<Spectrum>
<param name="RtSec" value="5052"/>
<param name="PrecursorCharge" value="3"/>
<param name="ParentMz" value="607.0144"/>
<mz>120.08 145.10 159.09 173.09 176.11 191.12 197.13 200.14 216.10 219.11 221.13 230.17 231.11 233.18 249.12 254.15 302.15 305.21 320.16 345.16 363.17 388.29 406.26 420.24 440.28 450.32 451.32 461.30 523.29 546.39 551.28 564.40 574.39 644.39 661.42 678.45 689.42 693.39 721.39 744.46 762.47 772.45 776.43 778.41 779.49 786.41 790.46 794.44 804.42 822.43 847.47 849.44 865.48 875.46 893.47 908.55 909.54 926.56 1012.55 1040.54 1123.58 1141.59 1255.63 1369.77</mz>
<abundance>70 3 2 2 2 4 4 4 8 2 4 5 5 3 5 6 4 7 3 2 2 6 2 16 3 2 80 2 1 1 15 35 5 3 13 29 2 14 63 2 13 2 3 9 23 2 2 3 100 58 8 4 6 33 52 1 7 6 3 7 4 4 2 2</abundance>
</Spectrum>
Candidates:
  (tmtpro)-DMGLTAFTNLK(tmtpro) 0.99
PTMs: a TMTpro tag on the N-terminus and a TMTpro tag on K11 | Chemical formula: C69[13C]14H137N15[15N]4O23S | Theoretical neutral mass: 1818.0207 Da | Precursor mass error: +0.4 ppm | Explained intensity: 89% | Bonds covered: 9 of 10 | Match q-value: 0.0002
Peaks accounted for: immonium F at 120.08, int TA-28 at 145.10, int TA at 173.09, int AF-28 at 191.12, int TN at 216.10, int AF at 219.11, int FT-28 at 221.13, int FT-18 at 231.11, int FT at 249.12, int TAF-18 at 302.15, whole tag at 305.21, int TAF at 320.16, int FTN-18 at 345.16, int FTN at 363.17, b1 at 420.24, y1 at 451.32, a2 at 523.29, y2-18 at 546.39, b2 at 551.28, y2 at 564.40, y3-17 at 661.42, y3 at 678.45, a4 at 693.39, b4 at 721.39, y4-17 at 762.47, y4 at 779.49, a5 at 794.44, b5-18 at 804.42, b5 at 822.43, a6 at 865.48, b6-18 at 875.46, b6 at 893.47, y5-18 at 908.55, y5-17 at 909.54, y5 at 926.56, a7 at 1012.55, b7 at 1040.54, b8-18 at 1123.58, b8 at 1141.59, b9 at 1255.63

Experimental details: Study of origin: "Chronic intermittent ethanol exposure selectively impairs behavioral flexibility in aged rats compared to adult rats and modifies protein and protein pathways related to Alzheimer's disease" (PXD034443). The biological material was derived from Rattus norvegicus. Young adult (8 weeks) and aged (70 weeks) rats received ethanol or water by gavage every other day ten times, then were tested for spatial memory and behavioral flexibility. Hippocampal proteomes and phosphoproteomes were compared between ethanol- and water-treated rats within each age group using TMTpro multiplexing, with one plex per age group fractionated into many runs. Experimental condition: material: hippocampus; time: aged (70 weeks old at start); tmt mix: ethanol gavage and water gavage rats; fraction: 14. Protease: trypsin. The instrument in this experiment was Q Exactive HF.